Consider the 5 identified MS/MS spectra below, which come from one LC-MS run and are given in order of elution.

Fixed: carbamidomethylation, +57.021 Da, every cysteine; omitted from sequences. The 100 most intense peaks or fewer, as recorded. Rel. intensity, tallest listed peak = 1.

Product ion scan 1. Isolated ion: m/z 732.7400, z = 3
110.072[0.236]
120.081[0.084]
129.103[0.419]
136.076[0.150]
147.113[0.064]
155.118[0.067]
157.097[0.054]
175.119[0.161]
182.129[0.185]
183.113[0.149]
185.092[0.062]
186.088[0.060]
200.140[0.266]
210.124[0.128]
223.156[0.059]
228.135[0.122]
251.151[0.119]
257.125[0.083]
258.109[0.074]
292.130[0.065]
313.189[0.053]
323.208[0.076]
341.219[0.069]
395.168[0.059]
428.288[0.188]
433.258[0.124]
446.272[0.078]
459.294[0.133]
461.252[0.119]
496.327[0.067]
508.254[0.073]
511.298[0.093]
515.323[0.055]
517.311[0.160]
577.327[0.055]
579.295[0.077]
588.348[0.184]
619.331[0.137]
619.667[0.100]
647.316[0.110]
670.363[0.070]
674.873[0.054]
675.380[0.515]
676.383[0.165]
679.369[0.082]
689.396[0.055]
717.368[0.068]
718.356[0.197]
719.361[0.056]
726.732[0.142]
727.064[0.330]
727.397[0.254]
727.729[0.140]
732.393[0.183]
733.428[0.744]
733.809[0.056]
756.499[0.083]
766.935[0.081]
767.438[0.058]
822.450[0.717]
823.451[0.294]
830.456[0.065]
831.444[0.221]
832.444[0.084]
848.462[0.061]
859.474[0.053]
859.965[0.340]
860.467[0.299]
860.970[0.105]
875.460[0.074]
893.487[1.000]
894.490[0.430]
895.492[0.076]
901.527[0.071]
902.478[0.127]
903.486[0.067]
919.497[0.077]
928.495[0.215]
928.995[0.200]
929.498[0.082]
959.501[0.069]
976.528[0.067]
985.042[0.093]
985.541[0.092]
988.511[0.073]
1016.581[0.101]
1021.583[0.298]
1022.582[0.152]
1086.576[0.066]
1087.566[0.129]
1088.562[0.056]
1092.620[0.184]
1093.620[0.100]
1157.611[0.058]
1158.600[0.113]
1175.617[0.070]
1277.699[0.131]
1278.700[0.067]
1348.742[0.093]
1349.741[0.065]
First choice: QVLHGEALAGQAKAFSAAASLR - 90%
Modifications: none
Calculated monoisotopic mass: 2195.1811 Da
Mass error: +7.8 ppm
Explained intensity: 74%
Bonds covered: 16 of 21
Protein: Adenylyltransferase and sulfurtransferase MOCS3 (MOCS3, O95396)
Residues whose order the peaks leave open: Q1-V2, G5-E6, A7-L8, A19-L21
Labelled peaks:
m/z 175.119: y1 +R
m/z 446.272: y4 +ASL
m/z 517.311: y5 +A
m/z 588.348: y6 +A
m/z 675.380: y7 +S
m/z 822.450: y8 +F
m/z 893.487: y9 +A
m/z 1021.583: y10 +K
m/z 511.298: y10++
m/z 1092.620: y11 +A
m/z 1277.699: y13 +GQ
m/z 1348.742: y14 +A
m/z 674.873: y14++
m/z 766.935: y16++ +AL
m/z 859.965: y18++ +GE
m/z 928.495: y19++ +H
m/z 619.331: y19+++
m/z 985.042: y20++ +L
m/z 228.135: b2 +QV
m/z 341.219: b3 +L
m/z 848.462: b8
m/z 919.497: b9 +A
m/z 976.528: b10 +G
m/z 1175.617: b12 +QA
m/z 210.124: b2-H2O
m/z 323.208: b3-H2O
m/z 461.252: b4-NH3
m/z 647.316: b6-NH3
m/z 717.368: b7-H2O
m/z 718.356: b7-NH3
m/z 830.456: b8-H2O
m/z 902.478: b9-NH3
m/z 959.501: b10-NH3
m/z 1086.576: b11-H2O
m/z 1087.566: b11-NH3
m/z 1157.611: b12-H2O
m/z 1158.600: b12-NH3
m/z 679.369: b14-NH3++
m/z 200.140: a2
m/z 726.732: p-H2O+++
m/z 727.064: p-NH3+++
m/z 186.088: internal GQ
m/z 223.156: internal LH-CO
m/z 251.151: internal LH
m/z 257.125: internal AGQ
m/z 258.109: internal GEA
m/z 313.189: internal ALAG
m/z 395.168: internal HGEA
m/z 110.072: imm(H)
m/z 120.081: imm(F)
m/z 619.667: y19+++ M+1
m/z 676.383: y7 M+1
m/z 719.361: b7-NH3 M+1
m/z 727.397: p-NH3+++ M+1
m/z 727.729: p-NH3+++ M+2
m/z 767.438: y16++ M+1
m/z 823.451: y8 M+1
m/z 860.467: y18++ M+1
m/z 860.970: y18++ M+2
m/z 894.490: y9 M+1
m/z 895.492: y9 M+2
m/z 903.486: b9-NH3 M+1
m/z 928.995: y19++ M+1
m/z 929.498: y19++ M+2
m/z 985.541: y20++ M+1
m/z 1022.582: y10 M+1
m/z 1088.562: b11-NH3 M+1
m/z 1093.620: y11 M+1
m/z 1278.700: y13 M+1
m/z 1349.741: y14 M+1

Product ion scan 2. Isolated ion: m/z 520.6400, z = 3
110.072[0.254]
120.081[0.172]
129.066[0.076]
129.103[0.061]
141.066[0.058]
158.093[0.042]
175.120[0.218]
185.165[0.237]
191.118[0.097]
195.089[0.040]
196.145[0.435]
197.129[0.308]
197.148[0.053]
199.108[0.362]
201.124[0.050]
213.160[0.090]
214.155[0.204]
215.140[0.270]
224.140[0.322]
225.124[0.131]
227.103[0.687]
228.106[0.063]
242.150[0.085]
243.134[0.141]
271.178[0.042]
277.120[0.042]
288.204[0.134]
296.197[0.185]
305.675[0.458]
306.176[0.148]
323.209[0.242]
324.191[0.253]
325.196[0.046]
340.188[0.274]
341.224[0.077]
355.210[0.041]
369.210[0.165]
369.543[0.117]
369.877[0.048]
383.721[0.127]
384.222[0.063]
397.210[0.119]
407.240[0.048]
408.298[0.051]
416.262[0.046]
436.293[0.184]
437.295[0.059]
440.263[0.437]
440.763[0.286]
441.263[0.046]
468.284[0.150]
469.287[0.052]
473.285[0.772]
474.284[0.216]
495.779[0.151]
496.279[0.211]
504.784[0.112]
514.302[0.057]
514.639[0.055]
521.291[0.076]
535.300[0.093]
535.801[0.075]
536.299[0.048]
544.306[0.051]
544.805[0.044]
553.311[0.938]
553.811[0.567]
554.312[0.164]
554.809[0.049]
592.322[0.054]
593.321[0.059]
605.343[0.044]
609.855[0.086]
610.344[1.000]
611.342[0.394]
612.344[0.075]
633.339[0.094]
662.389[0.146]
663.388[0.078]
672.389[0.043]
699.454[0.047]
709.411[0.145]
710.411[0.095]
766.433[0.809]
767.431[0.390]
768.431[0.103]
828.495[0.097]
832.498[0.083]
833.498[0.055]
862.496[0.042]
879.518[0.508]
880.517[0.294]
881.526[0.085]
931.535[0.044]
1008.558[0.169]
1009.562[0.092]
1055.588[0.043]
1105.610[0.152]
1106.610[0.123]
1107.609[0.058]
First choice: QLVLPELGVHGQLR picked at isotope +1 - 90%
Modifications: none
Calculated monoisotopic mass: 1557.8991 Da
Explained intensity: 84%
Bonds covered: 12 of 13
Protein: Adenylyltransferase and sulfurtransferase MOCS3 (MOCS3, O95396)
Residues whose order the peaks leave open: Q1-L2
Labelled peaks:
m/z 175.120: y1 +R
m/z 288.204: y2 +L
m/z 416.262: y3 +Q
m/z 473.285: y4 +G
m/z 610.344: y5 +H
m/z 305.675: y5++
m/z 709.411: y6 +V
m/z 355.210: y6++
m/z 766.433: y7 +G
m/z 383.721: y7++
m/z 879.518: y8 +L
m/z 440.263: y8++
m/z 1008.558: y9 +E
m/z 504.784: y9++
m/z 1105.610: y10 +P
m/z 553.311: y10++
m/z 609.855: y11++ +L
m/z 242.150: b2 +QL
m/z 158.093: y1-NH3
m/z 271.178: y2-NH3
m/z 593.321: y5-NH3
m/z 862.496: y8-NH3
m/z 495.779: y9-H2O++
m/z 544.306: y10-H2O++
m/z 224.140: b2-H2O
m/z 225.124: b2-NH3
m/z 323.209: b3-H2O
m/z 324.191: b3-NH3
m/z 436.293: b4-H2O
m/z 662.389: b6-H2O
m/z 832.498: b8-H2O
m/z 214.155: a2
m/z 514.302: p-H2O+++
m/z 185.165: internal LV-CO
m/z 195.089: internal HG
m/z 199.108: internal PE-CO
m/z 213.160: internal LV
m/z 215.140: internal EL-CO
m/z 227.103: internal PE
m/z 243.134: internal EL
m/z 340.188: internal LPE
m/z 397.210: internal PELG
m/z 407.240: internal LGVH
m/z 496.279: internal PELGV
m/z 633.339: internal PELGVH
m/z 110.072: imm(H)
m/z 228.106: internal PE M+1
m/z 306.176: y5++ M+1
m/z 325.196: b3-NH3 M+1
m/z 384.222: y7++ M+1
m/z 437.295: b4-H2O M+1
m/z 440.763: y8++ M+1
m/z 441.263: y8++ M+2
m/z 474.284: y4 M+1
m/z 514.639: p-H2O+++ M+1
m/z 544.805: y10-H2O++ M+1
m/z 553.811: y10++ M+1
m/z 554.312: y10++ M+2
m/z 554.809: y10++ M+3
m/z 611.342: y5 M+1
m/z 612.344: y5 M+2
m/z 663.388: b6-H2O M+1
m/z 710.411: y6 M+1
m/z 767.431: y7 M+1
m/z 768.431: y7 M+2
m/z 833.498: b8-H2O M+1
m/z 880.517: y8 M+1
m/z 881.526: y8 M+2
m/z 1009.562: y9 M+1
m/z 1106.610: y10 M+1
m/z 1107.609: y10 M+2

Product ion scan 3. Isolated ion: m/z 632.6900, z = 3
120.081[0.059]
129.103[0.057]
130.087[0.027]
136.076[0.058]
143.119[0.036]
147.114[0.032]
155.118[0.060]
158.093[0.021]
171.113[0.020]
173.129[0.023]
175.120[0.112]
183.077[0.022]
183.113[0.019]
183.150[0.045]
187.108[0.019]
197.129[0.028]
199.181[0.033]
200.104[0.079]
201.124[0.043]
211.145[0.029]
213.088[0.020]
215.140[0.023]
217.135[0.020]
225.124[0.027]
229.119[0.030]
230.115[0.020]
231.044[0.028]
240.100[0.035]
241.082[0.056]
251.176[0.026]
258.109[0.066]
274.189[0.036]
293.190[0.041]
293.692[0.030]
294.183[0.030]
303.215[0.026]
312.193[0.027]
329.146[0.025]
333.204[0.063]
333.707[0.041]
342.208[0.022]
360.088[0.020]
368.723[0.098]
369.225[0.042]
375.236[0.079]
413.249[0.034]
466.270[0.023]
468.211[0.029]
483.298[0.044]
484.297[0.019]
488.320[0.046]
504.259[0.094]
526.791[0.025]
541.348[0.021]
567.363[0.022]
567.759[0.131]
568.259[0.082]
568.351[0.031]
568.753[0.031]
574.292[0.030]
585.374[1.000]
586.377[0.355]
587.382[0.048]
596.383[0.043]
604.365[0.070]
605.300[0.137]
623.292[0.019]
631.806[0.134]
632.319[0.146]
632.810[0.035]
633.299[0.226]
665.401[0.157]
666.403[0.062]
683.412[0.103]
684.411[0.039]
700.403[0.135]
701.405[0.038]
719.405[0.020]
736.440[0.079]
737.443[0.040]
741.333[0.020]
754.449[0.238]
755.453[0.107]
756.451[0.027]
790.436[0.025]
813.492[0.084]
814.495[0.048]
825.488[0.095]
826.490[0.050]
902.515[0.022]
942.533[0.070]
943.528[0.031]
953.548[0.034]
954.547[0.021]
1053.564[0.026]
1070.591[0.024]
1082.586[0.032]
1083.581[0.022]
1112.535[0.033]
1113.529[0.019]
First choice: (+42.01)-ILQSLSAAQELDPLTVR - 99%
Modifications: acetylation on the N-terminus
Calculated monoisotopic mass: 1895.0364 Da
Mass error: +6.2 ppm
Explained intensity: 39%
Bonds covered: 9 of 16
Protein: Adenylyltransferase and sulfurtransferase MOCS3 (MOCS3, O95396)
Residues whose order the peaks leave open: I1-A8
Labelled peaks:
m/z 175.120: y1 +R
m/z 274.189: y2 +V
m/z 375.236: y3 +T
m/z 488.320: y4 +L
m/z 585.374: y5 +P
m/z 293.190: y5++
m/z 700.403: y6 +D
m/z 813.492: y7 +L
m/z 942.533: y8 +E
m/z 1070.591: y9 +Q
m/z 158.093: y1-NH3
m/z 567.363: y5-H2O
m/z 568.351: y5-NH3
m/z 1053.564: y9-NH3
m/z 526.791: y9-H2O++
m/z 251.176: b2-H2O
m/z 466.270: b4-H2O
m/z 230.115: internal SAA
m/z 294.183: internal PLT-H2O
m/z 312.193: internal PLT
m/z 329.146: internal AQE
m/z 293.692: y5++ M+1
m/z 586.377: y5 M+1
m/z 587.382: y5 M+2
m/z 701.405: y6 M+1
m/z 814.495: y7 M+1
m/z 943.528: y8 M+1

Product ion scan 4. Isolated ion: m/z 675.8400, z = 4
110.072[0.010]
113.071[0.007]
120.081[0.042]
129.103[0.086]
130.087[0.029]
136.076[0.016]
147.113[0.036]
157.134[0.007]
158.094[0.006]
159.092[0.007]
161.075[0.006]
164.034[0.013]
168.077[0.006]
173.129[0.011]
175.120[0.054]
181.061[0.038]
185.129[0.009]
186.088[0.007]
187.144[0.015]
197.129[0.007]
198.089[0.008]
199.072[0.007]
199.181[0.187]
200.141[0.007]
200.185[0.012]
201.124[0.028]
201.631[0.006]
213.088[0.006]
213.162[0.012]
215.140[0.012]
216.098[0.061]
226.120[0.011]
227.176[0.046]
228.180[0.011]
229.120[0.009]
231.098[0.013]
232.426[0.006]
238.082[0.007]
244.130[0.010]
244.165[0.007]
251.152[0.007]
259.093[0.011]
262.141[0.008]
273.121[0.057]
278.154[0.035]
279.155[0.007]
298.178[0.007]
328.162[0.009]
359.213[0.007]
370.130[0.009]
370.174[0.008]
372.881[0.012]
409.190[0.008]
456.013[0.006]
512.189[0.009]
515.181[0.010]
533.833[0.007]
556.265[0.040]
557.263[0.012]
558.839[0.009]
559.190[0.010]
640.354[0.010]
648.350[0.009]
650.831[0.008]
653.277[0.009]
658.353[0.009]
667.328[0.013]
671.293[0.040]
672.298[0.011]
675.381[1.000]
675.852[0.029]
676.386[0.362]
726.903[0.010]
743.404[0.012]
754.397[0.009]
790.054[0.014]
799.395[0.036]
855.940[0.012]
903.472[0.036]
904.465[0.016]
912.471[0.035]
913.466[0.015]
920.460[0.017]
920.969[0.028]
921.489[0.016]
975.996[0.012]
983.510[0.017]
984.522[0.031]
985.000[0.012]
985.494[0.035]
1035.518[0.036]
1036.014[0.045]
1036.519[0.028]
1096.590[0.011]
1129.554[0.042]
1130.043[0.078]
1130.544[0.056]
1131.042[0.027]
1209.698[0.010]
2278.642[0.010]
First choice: LLSQGMTEEEEDKLLALKDFMMK picked at isotope +1 - 90%
Modifications: none
Calculated monoisotopic mass: 2698.3268 Da
Explained intensity: 37%
Bonds covered: 17 of 22
Protein: Phosphoinositide 3-kinase regulatory subunit 4 (PIK3R4, Q99570)
Residues whose order the peaks leave open: S3-Q4, G5-M6, D12-K13
Labelled peaks:
m/z 147.113: y1 +K
m/z 278.154: y2 +M
m/z 409.190: y3 +M
m/z 556.265: y4 +F
m/z 671.293: y5 +D
m/z 799.395: y6 +K
m/z 912.471: y7 +L
m/z 983.510: y8 +A
m/z 1096.590: y9 +L
m/z 1209.698: y10 +L
m/z 726.903: y12++ +DK
m/z 855.940: y14++ +EE
m/z 920.460: y15++ +E
m/z 985.000: y16++ +E
m/z 1035.518: y17++ +T
m/z 1129.554: y19++ +GM
m/z 227.176: b2 +LL
m/z 129.103: y1-H2O
m/z 130.087: y1-NH3
m/z 653.277: y5-H2O
m/z 975.996: y16-H2O++
m/z 199.181: a2
m/z 157.134: internal LA-CO
m/z 158.094: internal QG-CO
m/z 173.129: internal LS-CO
m/z 185.129: internal LA
m/z 186.088: internal QG
m/z 198.089: internal SQ-H2O
m/z 201.124: internal LS
m/z 213.088: internal TE-H2O
m/z 216.098: internal SQ
m/z 231.098: internal TE
m/z 244.130: internal DK
m/z 259.093: internal EE
m/z 273.121: internal SQG
m/z 120.081: imm(F)
m/z 200.185: a2 M+1
m/z 228.180: b2 M+1
m/z 279.155: y2 M+1
m/z 672.298: y5 M+1
m/z 913.466: y7 M+1
m/z 920.969: y15++ M+1
m/z 984.522: y8 M+1
m/z 985.494: y16++ M+1
m/z 1036.014: y17++ M+1
m/z 1036.519: y17++ M+2

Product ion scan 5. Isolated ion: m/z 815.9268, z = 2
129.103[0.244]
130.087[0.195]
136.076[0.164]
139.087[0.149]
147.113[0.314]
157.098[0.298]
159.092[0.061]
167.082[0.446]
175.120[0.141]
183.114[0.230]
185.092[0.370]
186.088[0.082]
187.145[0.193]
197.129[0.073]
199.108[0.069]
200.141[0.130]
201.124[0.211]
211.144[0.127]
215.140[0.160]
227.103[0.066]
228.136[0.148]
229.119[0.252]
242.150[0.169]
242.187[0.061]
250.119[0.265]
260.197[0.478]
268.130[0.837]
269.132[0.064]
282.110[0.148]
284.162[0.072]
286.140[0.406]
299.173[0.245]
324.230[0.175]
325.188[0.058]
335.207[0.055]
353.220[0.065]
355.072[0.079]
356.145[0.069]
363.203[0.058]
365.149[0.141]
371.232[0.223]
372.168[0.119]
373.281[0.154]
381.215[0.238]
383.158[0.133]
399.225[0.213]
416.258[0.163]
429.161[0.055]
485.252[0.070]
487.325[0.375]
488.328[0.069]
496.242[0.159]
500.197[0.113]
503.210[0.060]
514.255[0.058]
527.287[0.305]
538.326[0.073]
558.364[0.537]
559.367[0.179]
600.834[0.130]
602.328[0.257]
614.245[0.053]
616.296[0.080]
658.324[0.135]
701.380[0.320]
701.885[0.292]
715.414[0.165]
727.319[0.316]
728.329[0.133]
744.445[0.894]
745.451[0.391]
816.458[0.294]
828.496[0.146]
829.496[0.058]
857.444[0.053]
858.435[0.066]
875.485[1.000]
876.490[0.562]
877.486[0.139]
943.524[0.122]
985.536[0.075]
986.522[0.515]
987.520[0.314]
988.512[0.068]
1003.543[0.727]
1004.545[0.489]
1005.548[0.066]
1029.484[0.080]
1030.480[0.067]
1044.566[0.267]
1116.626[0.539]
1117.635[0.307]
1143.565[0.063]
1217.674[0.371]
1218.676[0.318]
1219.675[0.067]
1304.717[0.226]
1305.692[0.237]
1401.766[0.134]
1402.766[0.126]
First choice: IDPSTLQMWANILK picked at isotope +1 - 90%
Modifications: none
Calculated monoisotopic mass: 1628.8596 Da
Explained intensity: 74%
Bonds covered: 12 of 13
Protein: UDP-N-acetylglucosamine--peptide N-acetylglucosaminyltransferase 110 kDa subunit (OGT, O15294)
Residues whose order the peaks leave open: I1-D2
Labelled peaks:
m/z 147.113: y1 +K
m/z 260.197: y2 +L
m/z 373.281: y3 +I
m/z 487.325: y4 +N
m/z 558.364: y5 +A
m/z 744.445: y6 +W
m/z 875.485: y7 +M
m/z 1003.543: y8 +Q
m/z 1116.626: y9 +L
m/z 1217.674: y10 +T
m/z 1304.717: y11 +S
m/z 1401.766: y12 +P
m/z 701.380: y12++
m/z 229.119: b2 +ID
m/z 514.255: b5 +PST
m/z 1143.565: b10
m/z 129.103: y1-H2O
m/z 130.087: y1-NH3
m/z 242.187: y2-H2O
m/z 986.522: y8-NH3
m/z 600.834: y10-NH3++
m/z 496.242: b5-H2O
m/z 201.124: a2
m/z 157.098: internal PS-CO
m/z 167.082: internal PS-H2O
m/z 185.092: internal PS
m/z 186.088: internal AN
m/z 187.145: internal TL-CO
m/z 197.129: internal TL-H2O
m/z 200.141: internal NI-CO
m/z 215.140: internal TL
m/z 228.136: internal NI
m/z 242.150: internal LQ
m/z 268.130: internal PST-H2O
m/z 286.140: internal PST
m/z 299.173: internal ANI
m/z 372.168: internal WAN
m/z 399.225: internal PSTL
m/z 485.252: internal WANI
m/z 503.210: internal MWAN
m/z 527.287: internal PSTLQ
m/z 658.324: internal PSTLQM
m/z 159.092: imm(W)
m/z 269.132: internal PST-H2O M+1
m/z 488.328: y4 M+1
m/z 559.367: y5 M+1
m/z 701.885: y12++ M+1
m/z 745.451: y6 M+1
m/z 876.490: y7 M+1
m/z 877.486: y7 M+2
m/z 987.520: y8-NH3 M+1
m/z 1004.545: y8 M+1
m/z 1005.548: y8 M+2
m/z 1117.635: y9 M+1
m/z 1218.676: y10 M+1
m/z 1219.675: y10 M+2
m/z 1402.766: y12 M+1

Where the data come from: Taxonomy: Homo sapiens. Enzymatic digestion was performed using trypsin. Fragment ions were generated by HCD.